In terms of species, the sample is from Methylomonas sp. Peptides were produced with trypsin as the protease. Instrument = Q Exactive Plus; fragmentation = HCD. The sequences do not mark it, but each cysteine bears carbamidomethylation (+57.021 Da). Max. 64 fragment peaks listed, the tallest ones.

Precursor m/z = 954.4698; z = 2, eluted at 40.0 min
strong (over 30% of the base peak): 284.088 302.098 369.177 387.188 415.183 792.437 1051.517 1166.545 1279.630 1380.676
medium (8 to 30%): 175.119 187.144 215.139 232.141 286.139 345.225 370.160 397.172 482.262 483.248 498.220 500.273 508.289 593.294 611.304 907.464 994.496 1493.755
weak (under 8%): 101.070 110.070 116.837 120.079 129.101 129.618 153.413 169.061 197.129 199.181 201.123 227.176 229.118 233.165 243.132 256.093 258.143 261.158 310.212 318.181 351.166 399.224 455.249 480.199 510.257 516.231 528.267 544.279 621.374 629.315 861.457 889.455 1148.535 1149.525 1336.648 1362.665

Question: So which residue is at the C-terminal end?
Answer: Residue: arginine (R).

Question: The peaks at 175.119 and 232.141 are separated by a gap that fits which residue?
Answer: It works out to 57.022, which fits glycine (G) (residue mass 57.021).

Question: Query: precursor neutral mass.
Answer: Multiplying (m/z − 1.00728) by 2 gives a neutral mass of 1906.925 Da.

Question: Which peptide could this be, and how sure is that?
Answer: EGDLITIDGSN[Deamidated]GNIYLGR (0.99)

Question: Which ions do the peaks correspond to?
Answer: 169.061 is b2-H2O; 175.119 is y1; 187.144 is int(IT-CO); 197.129 is int(IT-H2O); 199.181 is int(LI-CO); 201.123 is int(DL-CO); 215.139 is int(IT); 227.176 is int(LI); 229.118 is int(DL); 232.141 is y2; 284.088 is b3-H2O; 286.139 is int(GDL); 302.098 is b3; 345.225 is y3; 387.188 is a4; 397.172 is b4-H2O; 399.224 is int(GDLI); 415.183 is b4; 500.273 is a5; 508.289 is y4; 510.257 is b5-H2O; 528.267 is b5; 611.304 is b6-H2O; 621.374 is y5; 629.315 is b6; 792.437 is y7; 907.464 is y8; 994.496 is y9; 1051.517 is y10; 1148.535 is y11-H2O; 1149.525 is y11-NH3; 1166.545 is y11; 1279.630 is y12; 1362.665 is y13-H2O; 1380.676 is y13; 1493.755 is y14